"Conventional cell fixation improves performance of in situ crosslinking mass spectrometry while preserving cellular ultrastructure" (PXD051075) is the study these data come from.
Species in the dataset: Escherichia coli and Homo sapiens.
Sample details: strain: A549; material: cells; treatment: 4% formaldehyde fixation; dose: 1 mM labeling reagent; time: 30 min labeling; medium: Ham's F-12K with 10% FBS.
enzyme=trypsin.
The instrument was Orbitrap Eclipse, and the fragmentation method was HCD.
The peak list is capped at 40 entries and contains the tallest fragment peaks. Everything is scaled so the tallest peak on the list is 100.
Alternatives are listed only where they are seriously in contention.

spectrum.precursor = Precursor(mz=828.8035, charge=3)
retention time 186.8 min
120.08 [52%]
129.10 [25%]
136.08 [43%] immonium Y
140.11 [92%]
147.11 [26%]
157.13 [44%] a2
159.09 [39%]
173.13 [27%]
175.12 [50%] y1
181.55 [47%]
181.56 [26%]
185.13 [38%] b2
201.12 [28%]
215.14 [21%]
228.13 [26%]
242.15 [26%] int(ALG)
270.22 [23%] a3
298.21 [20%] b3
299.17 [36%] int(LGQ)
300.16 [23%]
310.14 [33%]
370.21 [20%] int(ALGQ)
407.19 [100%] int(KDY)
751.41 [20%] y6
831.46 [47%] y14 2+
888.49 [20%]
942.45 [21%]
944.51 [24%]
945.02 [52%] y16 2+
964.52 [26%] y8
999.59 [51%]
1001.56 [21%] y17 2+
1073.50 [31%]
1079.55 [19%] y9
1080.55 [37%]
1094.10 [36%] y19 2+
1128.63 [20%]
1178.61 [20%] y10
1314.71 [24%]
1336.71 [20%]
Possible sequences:
  LALGQINIAK(cam)NLVDNVAKDYVR, probability 35%
Neutral mass: 2483.389 Da